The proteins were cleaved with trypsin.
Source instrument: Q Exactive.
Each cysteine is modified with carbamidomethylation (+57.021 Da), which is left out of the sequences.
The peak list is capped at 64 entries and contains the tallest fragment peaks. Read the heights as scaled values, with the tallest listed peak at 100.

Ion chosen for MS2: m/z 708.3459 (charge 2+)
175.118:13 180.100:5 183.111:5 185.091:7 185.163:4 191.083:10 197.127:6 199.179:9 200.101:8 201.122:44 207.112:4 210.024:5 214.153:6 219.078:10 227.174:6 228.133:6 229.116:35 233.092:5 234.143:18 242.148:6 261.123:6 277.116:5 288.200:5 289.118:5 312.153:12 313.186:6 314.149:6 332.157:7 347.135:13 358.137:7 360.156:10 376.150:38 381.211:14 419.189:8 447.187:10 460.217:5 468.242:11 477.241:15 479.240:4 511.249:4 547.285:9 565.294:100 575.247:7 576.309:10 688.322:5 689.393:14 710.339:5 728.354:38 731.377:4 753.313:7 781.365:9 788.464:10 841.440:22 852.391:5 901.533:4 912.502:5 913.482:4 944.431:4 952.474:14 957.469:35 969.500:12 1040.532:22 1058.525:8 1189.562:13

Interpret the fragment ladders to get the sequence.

The uncharged mass of the precursor at m/z 708.3459 (2+) is 1414.677 Da.

y-ion series, C-terminus onward, starting at 19.018 (water plus a proton):
y2 234.143: +215.125 = a gap (could be K + S, in either order)
y3 381.211: +147.068 = F
y4 468.242: +87.031 = S
y5 565.294: +97.052 = P
y6 728.354: +163.060 = Y
y7 841.440: +113.086 = L/I
y8 969.500: +128.060 = Q
y9 1040.532: +71.032 = A
Last y ion to whole peptide (MH+): 375.15 = residues left unassigned

Take a proton (1.007) as the start and read the b series from the N-terminus:
b2 229.116: +228.109 = a gap (could be D + L/I, or E + V, or M + P, in either order)
b3 376.150: +147.034 = M(+15.99)
b4 447.187: +71.037 = A
b5 575.247: +128.060 = Q
b6 688.322: +113.075 = L/I

What the steps support is {228.109}M(ox)AQLYPSF{215.125}; they leave the rest open. L stands for leucine or isoleucine, which have the same mass.

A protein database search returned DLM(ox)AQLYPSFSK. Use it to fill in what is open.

228.109: DL, 228.111 by calculation
215.125: SK, 215.127 by calculation
Calculated mass 1414.680 Da; observed 1414.677 Da.

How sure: 99%
Assigned peaks: int PS at 185.091; int M(ox)A-28 at 191.083; int AQ at 200.101; a2 at 201.122; int QL-28 at 214.153; int M(ox)A at 219.078; b2 at 229.116; y2 at 234.143; int QL at 242.148; int LM(ox) at 261.123; b3-64 at 312.153; int AQL at 313.186; int PSF-18 at 314.149; int PSF at 332.157; int M(ox)AQ at 347.135; b3-18 at 358.137; b3 at 376.150; y3 at 381.211; a4 at 419.189; b4 at 447.187; int LM(ox)AQ at 460.217; y4 at 468.242; b5-64 at 511.249; y5-18 at 547.285; y5 at 565.294; b5 at 575.247; b6 at 688.322; y6-18 at 710.339; y6 at 728.354; y7 at 841.440; y8-17 at 952.474; y8 at 969.500; y9 at 1040.532